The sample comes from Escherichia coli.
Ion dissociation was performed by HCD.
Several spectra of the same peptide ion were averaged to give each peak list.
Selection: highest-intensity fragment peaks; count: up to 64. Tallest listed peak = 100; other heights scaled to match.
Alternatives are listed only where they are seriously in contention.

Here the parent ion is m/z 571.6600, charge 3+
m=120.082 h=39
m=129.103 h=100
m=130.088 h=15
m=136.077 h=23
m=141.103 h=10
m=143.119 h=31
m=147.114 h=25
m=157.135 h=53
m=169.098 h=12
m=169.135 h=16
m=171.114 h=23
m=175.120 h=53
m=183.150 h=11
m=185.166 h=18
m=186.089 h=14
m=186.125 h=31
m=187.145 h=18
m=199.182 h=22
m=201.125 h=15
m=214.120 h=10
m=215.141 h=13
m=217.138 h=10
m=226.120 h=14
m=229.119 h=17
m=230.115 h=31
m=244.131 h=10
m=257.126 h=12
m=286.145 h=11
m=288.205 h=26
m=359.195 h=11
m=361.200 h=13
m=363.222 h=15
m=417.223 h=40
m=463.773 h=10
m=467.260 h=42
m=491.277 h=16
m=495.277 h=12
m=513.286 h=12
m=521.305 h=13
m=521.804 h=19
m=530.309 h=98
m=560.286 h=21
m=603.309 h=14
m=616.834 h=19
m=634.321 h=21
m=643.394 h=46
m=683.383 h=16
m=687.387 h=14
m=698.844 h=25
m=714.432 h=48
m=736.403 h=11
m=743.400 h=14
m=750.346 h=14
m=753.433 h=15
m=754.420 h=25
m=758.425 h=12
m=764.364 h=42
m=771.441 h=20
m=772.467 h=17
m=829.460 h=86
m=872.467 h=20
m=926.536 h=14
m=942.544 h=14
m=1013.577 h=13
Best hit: QTGKTALAIDAIINQR (near certain, 99%)
Elemental formula: C73H129N23O24
Calculated mass: 1711.9581 Da
Backbone bonds with an ion: 9 of 15
From protein: ATP synthase subunit alpha (atpA, P0ABB0)
Protein positions: 172-187
Residues the ladder does not order: Q1-T2, G3-L7, N14-Q15
Ions assigned: y1 +R (175.120) | y3 +NQ (417.223) | y4 +I (530.309) | y5 +I (643.394) | y6 +A (714.432) | y7 +D (829.460) | y8 +I (942.544) | y9 +A (1013.577) | b2 +QT (230.115) | b8 (771.441) | y4-17 (513.286) | b7-17 (683.383) | b8-18 (753.433) | b8-17 (754.420) | b10-18(2+) (491.277)